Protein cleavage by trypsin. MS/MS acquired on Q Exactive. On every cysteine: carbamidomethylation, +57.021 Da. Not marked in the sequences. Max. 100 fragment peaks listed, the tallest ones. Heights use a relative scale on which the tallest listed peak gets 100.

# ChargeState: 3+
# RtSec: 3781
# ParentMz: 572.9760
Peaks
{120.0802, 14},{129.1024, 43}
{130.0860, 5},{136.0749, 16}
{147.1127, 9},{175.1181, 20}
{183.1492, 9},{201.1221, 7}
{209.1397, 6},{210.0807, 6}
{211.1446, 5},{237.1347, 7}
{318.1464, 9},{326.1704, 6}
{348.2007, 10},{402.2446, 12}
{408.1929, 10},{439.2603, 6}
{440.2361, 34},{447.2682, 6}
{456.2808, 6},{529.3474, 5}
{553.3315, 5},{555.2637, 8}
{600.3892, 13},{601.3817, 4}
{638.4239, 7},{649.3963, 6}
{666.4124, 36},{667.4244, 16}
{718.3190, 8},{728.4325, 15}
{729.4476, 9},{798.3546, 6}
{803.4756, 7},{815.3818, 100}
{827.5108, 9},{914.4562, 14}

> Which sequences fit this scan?
KVDIPLHVPYDHQR
Estimated confidence: near certain, 99%

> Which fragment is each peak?
815.38 y6+ | 666.41 b6+ | 440.24 y3+ | 175.12 y1+ | 136.07 immonium Y | 914.46 y7+ | 402.24 b7++ | 408.19 y6++ | 348.20 int(PLH) | 555.26 y4+ | 718.32 y5+ | 638.42 a6+ | 803.48 b7+ | 237.13 int(HV) | 798.35 y6-NH3+ | 326.17 b3-NH3+ | 447.27 int(PLHV) | 439.26 b4-NH3+ | 456.28 b4+ | 209.14 int(HV-CO) | 649.40 b6-NH3+ | 553.33 b5+ | 211.14 b2-NH3+

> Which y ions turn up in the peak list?
y1, y3, y4, y5, y6 and y7.

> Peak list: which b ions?
b4, b5, b6 and b7.

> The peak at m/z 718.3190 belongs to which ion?
For m/z 718.3190, the assignment is y5+: the last 5 residues (YDHQR), charge 1+.

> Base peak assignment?
m/z 815.3818 corresponds to y6+, i.e. the last 6 residues (PYDHQR), charge 1+.